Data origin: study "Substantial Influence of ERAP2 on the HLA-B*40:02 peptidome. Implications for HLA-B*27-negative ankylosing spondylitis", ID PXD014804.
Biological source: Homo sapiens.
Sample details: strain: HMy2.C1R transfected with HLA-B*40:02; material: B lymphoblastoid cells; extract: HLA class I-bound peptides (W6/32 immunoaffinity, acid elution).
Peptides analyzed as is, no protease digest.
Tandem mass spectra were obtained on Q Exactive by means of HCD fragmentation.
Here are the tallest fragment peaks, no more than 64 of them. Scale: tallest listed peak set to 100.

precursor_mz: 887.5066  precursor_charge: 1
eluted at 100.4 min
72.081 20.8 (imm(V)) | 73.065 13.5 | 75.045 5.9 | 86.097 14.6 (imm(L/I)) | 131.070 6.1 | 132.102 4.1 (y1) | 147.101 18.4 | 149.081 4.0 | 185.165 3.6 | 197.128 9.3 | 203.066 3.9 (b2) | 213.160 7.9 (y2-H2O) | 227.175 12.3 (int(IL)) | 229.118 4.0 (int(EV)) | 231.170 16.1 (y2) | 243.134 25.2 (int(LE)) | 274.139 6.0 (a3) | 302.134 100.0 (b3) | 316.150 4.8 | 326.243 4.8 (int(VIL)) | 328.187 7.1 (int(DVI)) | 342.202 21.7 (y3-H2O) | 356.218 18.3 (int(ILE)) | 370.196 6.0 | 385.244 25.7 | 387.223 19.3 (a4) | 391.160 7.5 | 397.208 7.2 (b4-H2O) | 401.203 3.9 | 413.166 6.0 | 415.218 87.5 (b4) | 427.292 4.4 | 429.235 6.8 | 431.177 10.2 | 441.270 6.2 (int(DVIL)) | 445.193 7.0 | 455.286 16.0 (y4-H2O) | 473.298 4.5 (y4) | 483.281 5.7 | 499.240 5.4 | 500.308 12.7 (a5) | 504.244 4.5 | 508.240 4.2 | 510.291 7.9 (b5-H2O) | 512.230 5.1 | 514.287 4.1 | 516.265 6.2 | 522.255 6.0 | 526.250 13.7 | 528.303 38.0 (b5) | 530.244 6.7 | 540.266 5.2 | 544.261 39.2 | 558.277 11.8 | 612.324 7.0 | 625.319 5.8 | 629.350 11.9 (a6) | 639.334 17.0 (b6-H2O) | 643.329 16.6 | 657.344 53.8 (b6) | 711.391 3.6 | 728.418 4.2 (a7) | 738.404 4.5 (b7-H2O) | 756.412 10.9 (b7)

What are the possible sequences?
#1 SDVILEVL	almost certain

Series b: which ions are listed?
b2, b3, b4, b5, b6 and b7.

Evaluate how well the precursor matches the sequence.
m/z calculated: 887.5084. Resulting error: -2.1 ppm.